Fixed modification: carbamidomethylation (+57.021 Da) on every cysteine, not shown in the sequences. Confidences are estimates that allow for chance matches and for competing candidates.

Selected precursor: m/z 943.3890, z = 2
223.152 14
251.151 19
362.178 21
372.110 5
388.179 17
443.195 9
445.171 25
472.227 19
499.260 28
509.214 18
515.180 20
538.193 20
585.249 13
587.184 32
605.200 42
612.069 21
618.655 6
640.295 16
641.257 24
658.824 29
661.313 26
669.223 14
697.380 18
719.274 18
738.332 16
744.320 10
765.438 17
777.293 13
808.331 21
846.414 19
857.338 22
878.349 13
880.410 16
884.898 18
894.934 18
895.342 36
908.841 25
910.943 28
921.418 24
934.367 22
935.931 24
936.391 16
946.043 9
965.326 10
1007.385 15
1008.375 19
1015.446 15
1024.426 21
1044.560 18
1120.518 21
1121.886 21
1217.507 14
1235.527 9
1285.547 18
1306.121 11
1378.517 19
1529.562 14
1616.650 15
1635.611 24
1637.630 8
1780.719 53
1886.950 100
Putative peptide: HLEECPLDSSLCSDHS (fair)
Precursor neutral mass: 1884.763 Da
Labelled peaks: a2 at 223.152, b2 at 251.151, b3-H2O at 362.178, y4 at 445.171, y5-H2O at 587.184, y5 at 605.200, precursor-H2O++ at 934.367, y9 at 1007.385, y11 at 1217.507, y14 at 1635.611, b15 at 1780.719

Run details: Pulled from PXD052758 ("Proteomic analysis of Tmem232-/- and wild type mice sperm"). The analysed material came from Mus musculus. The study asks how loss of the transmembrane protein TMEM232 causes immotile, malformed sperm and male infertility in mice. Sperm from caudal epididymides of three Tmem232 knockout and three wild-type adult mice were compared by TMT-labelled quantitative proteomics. The sample: material: sperm from caudal epididymis; time: 8 weeks old; multiplexed genotypes: Tmem232 knockout and wild type. The peptides result from digestion with trypsin. Measured on timsTOF Pro. Charge deconvolution was applied to those fragments whose charge was readable.